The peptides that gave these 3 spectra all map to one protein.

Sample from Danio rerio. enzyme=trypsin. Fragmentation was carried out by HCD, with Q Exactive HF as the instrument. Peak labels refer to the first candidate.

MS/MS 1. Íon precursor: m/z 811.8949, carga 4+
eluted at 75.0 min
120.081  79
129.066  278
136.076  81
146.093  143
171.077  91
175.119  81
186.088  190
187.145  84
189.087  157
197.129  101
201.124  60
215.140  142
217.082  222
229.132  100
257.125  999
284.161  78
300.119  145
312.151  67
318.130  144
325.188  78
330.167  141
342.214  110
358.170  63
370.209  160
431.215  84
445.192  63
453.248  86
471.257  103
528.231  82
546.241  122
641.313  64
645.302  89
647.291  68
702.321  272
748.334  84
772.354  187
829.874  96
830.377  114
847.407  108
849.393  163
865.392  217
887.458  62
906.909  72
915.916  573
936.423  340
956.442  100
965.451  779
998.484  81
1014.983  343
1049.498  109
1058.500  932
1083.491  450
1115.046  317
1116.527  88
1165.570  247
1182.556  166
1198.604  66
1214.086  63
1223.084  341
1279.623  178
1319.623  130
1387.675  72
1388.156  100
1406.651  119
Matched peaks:
175.119: y1
645.302: y5
702.321: y6
849.393: y7
936.423: y8
1083.491: y9
1182.556: y10
1319.623: y11
1406.651: y12
772.354: y13 2+
829.874: y14 2+
865.392: y15 2+
915.916: y16 2+
965.451: y17 2+
1014.983: y18 2+
1058.500: y19 2+
1115.046: y20 2+
1165.570: y21 2+
1223.084: y22 2+
1279.623: y23 2+
129.066: b2
257.125: b3
370.209: b4
471.257: b5
1198.604: b23 2+
906.909: y16-H2O 2+
956.442: y17-H2O 2+
1049.498: y19-H2O 2+
1214.086: y22-H2O 2+
453.248: b5-H2O
998.484: b10-H2O
229.132: a3
342.214: a4
171.077: int(TS-H2O)
186.088: int(GQ)
187.145: int(LT-CO)
189.087: int(TS)
197.129: int(LT-H2O)
201.124: int(LS)
215.140: int(LT)
217.082: int(SE)
300.119: int(TSE-H2O)
318.130: int(TSE)
330.167: int(SEL)
431.215: int(LTSE)
445.192: int(SELD)
120.081: F immonium
136.076: Y immonium
830.377: y14 2+ iso1
Candidate sequences:
1) AGQLTSELDTLSVVTADHSHVFSFGGYSYR, 99%

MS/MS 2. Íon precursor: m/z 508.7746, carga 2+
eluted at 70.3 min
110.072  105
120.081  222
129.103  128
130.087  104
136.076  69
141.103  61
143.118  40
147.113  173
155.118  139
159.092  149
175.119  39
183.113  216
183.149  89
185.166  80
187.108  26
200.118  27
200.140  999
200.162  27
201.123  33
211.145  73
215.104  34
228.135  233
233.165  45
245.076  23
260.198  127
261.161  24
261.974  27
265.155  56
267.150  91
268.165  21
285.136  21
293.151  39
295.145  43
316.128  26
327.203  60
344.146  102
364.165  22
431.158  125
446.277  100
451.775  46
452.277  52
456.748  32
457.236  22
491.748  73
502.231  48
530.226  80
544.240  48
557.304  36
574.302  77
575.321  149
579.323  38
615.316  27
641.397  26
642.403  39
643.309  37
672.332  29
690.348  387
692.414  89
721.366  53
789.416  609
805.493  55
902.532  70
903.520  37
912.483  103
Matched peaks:
147.113: y1
260.198: y2
446.277: y3
575.321: y4
690.348: y5
789.416: y6
228.135: b2
327.203: b3
129.103: y1-H2O
130.087: y1-NH3
672.332: y5-H2O
200.140: a2
187.108: int(VD-CO)
215.104: int(VD)
245.076: int(DE)
316.128: int(EW)
344.146: int(VDE)
431.158: int(DEW)
530.226: int(VDEW)
544.240: int(DEWL)
159.092: W immonium
Candidate sequences:
1) NLVDEWLK, 99%

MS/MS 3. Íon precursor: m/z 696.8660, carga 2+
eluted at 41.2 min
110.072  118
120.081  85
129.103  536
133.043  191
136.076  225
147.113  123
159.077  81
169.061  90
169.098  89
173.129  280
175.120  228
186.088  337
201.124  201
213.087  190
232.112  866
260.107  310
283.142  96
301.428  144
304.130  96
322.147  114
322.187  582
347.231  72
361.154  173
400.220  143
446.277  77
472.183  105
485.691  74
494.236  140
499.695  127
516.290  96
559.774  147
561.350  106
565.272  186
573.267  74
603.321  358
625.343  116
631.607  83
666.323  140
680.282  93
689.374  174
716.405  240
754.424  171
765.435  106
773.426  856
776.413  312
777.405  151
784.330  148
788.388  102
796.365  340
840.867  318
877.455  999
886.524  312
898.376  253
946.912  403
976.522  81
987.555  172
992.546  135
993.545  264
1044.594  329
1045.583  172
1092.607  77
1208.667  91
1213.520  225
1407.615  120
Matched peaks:
175.120: y1
516.290: y5
603.321: y6
716.405: y7
773.426: y8
886.524: y9
987.555: y10
1044.594: y11
186.088: b2
877.455: b9
169.061: b2-NH3
136.076: Y immonium
Candidate sequences:
1) ANYGTLGLSAAAQR, 99%

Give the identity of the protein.
Intestinal-type alkaline phosphatase isoform X1 (alpi.2, A0AC58IF05).

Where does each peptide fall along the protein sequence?
ANYGTLGLSAAAQR (136-149), NLVDEWLK (260-267), AGQLTSELDTLSVVTADHSHVFSFGGYSYR (369-398).

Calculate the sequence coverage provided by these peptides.
Together they cover 52 out of 530 residues (10%).